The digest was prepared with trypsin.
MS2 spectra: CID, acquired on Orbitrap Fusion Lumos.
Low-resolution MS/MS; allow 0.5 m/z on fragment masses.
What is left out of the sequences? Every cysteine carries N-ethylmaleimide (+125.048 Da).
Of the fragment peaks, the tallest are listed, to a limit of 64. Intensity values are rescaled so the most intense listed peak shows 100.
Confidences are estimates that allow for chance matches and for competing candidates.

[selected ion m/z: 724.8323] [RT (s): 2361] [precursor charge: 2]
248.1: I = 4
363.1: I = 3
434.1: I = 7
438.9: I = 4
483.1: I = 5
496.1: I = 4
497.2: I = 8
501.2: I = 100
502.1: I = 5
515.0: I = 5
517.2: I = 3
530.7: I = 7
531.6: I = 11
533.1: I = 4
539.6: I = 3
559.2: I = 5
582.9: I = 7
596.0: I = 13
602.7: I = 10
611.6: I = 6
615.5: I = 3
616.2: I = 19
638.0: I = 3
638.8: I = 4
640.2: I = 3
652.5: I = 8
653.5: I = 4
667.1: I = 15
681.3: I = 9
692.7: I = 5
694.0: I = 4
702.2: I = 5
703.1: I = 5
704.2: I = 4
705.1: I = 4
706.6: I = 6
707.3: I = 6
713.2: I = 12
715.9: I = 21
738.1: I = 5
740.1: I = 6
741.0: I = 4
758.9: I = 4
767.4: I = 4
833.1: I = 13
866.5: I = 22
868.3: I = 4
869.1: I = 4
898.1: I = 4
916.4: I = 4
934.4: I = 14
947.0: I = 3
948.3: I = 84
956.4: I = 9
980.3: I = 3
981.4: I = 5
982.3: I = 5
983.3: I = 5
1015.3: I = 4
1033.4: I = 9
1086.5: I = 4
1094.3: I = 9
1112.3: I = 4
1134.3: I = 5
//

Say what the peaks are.
y5 501.2, y6 616.2, y8 866.5, y9 1094.3, b6 833.1, b7 948.3, y5-H2O 483.1, y10-H2O²⁺ 602.7, y11-H2O²⁺ 667.1, b5-H2O 702.2, prec-H2O²⁺ 715.9, y5 13C 502.1

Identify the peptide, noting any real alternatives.
PEQCHIDPATGR
Confidence in the match: 99%
Could also be: none